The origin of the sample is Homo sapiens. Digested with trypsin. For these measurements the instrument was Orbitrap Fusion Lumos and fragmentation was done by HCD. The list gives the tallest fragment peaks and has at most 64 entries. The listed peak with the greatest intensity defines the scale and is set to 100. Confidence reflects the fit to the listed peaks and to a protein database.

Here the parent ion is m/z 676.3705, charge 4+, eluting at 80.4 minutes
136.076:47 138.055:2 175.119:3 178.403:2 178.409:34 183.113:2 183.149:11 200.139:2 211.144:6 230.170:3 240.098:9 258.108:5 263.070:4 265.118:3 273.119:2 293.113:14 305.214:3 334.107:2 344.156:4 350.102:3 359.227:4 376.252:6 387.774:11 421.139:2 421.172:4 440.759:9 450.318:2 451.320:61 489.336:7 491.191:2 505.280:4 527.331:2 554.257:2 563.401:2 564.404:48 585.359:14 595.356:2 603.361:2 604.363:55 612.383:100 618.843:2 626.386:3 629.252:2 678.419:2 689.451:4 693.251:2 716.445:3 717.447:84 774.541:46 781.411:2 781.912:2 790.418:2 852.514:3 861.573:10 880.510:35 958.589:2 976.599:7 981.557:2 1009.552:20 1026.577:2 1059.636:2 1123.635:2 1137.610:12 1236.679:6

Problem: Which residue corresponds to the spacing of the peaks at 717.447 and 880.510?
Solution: Observed difference: 163.063. Matching residue: tyrosine (Y). Residue mass: 163.063.

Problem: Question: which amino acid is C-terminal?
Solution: Lysine (K).

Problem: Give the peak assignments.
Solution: 136.076: immonium Y; 183.149: internal PL-CO; 211.144: internal PL; 240.098: internal EQ-H2O; 258.108: internal EQ; 263.070: internal M(ox)D; 265.118: internal YE-CO; 273.119: internal GTN; 293.113: internal YE; 305.214: intact tag; 334.107: internal AM(ox)D; 344.156: internal GTNA; 350.102: internal M(ox)DS; 376.252: b1; 387.774: y4++; 421.139: internal AM(ox)DS; 421.172: internal YEQ; 451.320: y1; 489.336: b2; 564.404: y2; 604.363: b3; 689.451: a4; 717.447: b4; 774.541: y4; 852.514: a5; 861.573: y5; 880.510: b5; 958.589: y6-H2O; 976.599: y6; 981.557: a6; 1009.552: b6; 1059.636: y7-CH4SO; 1123.635: y7; 1137.610: b7; 1236.679: b8

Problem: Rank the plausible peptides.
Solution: (tmtpro)-AIDIYEQVGTNAM(ox)DSPLLK(tmtpro)
Probability: 99%

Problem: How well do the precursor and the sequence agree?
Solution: We calculate m/z 676.3696, so the error is +1.3 ppm.